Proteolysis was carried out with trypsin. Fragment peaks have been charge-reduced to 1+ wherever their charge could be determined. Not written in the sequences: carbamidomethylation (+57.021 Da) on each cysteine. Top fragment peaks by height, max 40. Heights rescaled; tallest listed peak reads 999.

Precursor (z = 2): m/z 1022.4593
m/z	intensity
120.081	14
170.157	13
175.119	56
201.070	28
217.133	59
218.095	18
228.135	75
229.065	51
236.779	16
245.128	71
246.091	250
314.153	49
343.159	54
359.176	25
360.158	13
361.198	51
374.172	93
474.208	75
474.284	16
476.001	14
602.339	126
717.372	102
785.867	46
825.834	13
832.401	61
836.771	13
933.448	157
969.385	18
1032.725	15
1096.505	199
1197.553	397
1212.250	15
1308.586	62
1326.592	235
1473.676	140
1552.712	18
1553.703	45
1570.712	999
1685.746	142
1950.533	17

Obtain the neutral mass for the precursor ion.
2042.904 Da; that is (m/z − 1.00728) times 2.

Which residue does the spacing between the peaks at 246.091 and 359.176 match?
gap=113.085; residue=leucine or isoleucine (L/I); residue mass=113.084

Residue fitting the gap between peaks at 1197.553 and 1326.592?
A residue mass of 129.043, that of glutamate (E), matches the observed gap of 129.039.

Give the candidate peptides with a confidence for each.
MNLDPFETYTDDQIWR, 99%

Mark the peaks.
120.08 [Imm-F], 175.12 [y1], 217.13 [int PF-28], 218.10 [a2], 228.14 [int NL], 229.07 [b2-17], 245.13 [int PF], 246.09 [b2], 343.16 [int NLD], 359.18 [b3], 360.16 [int DPF], 361.20 [y2], 374.17 [int PFE], 474.21 [b4], 474.28 [y3], 602.34 [y4], 717.37 [y5], 785.87 [y12(2+)], 832.40 [y6], 933.45 [y7], 1096.51 [y8], 1197.55 [y9], 1308.59 [y10-18], 1326.59 [y10], 1473.68 [y11], 1552.71 [y12-18], 1553.70 [y12-17], 1570.71 [y12], 1685.75 [y13]

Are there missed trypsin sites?
No missed cleavages.

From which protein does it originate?
ABC-type glutathione-S-conjugate transporter (LOC113497342, A0A7E5VWF3, Trichoplusia ni), residues 1375 to 1390; number of other genes with the same peptide: 2.

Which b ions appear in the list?
b2, b3 and b4.